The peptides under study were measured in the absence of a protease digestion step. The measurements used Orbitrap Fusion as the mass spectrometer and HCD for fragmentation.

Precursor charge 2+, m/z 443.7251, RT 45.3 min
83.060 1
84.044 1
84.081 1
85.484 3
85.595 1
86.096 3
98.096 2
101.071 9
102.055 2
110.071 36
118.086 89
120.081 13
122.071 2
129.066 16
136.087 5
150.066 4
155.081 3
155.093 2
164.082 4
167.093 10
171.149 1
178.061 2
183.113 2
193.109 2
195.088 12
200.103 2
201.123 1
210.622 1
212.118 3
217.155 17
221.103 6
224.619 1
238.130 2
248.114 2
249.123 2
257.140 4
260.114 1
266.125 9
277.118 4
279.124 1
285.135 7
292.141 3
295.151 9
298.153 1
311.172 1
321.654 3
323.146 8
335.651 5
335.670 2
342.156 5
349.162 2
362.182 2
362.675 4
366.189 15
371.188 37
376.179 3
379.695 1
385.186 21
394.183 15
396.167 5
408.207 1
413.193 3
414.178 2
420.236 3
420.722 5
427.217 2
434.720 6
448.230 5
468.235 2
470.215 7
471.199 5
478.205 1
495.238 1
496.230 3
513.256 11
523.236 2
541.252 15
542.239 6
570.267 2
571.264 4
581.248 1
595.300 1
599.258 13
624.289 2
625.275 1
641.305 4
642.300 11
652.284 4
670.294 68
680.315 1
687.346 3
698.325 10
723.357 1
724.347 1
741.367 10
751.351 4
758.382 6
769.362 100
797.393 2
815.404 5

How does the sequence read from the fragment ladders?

For the precursor at m/z 443.7251 in charge state 2+, the neutral mass is 885.436 Da.

Series: y; read from: C-terminus; start: water plus a proton (19.018):
y1 118.086: +99.068 = V
y2 217.155: +99.069 = V
y 687.346: +470.191 = a gap of unknown composition
y 758.382: +71.036 = A
y 815.404: +57.022 = G
From: last y ion; to: whole peptide (MH+); difference: 71.04 = A

b ladder from the N-terminus, baseline proton = 1.007:
b 129.066: +128.059 = a gap consistent with Q, or A + G
b 200.103: +71.037 = A
b 394.183: +194.080 = a gap consistent with G + H
b 541.252: +147.069 = F
b 670.294: +129.042 = E
b 769.362: +99.068 = V
Going from the last b ion to the whole peptide (MH+ minus water): 99.07 = V

The steps fix AGA[194.080 Da]FEVV, where a mass stands for residues that they leave open.

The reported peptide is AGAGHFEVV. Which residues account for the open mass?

GH weighs 194.080, for the gap of 194.080.
Total: 885.434 Da calculated, 885.436 Da from the precursor.

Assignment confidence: near certain, 99%
What each peak is:
118.09	y1 +V
217.16	y2 +V
687.35	y6
758.38	y7 +A
379.70	y7 2+
815.40	y8 +G
408.21	y8 2+
129.07	b2 +AG
200.10	b3 +A
394.18	b5 +GH
541.25	b6 +F
670.29	b7 +E
335.65	b7 2+
769.36	b8 +V
385.19	b8 2+
797.39	y8-H2O
523.24	b6-H2O
652.28	b7-H2O
751.35	b8-H2O
101.07	a2
366.19	a5
513.26	a6
642.30	a7
741.37	a8
434.72	p-H2O 2+
167.09	int. GH-CO
195.09	int. GH
249.12	int. FE-CO
257.14	int. HF-CO
266.13	int. AGH
277.12	int. FE
285.14	int. HF
323.15	int. GAGH
342.16	int. GHF
396.17	int. HFE-H2O
413.19	int. AGHF
414.18	int. HFE
471.20	int. GHFE
84.04	imm. E-H2O
102.06	imm. E
110.07	imm. H
120.08	imm. F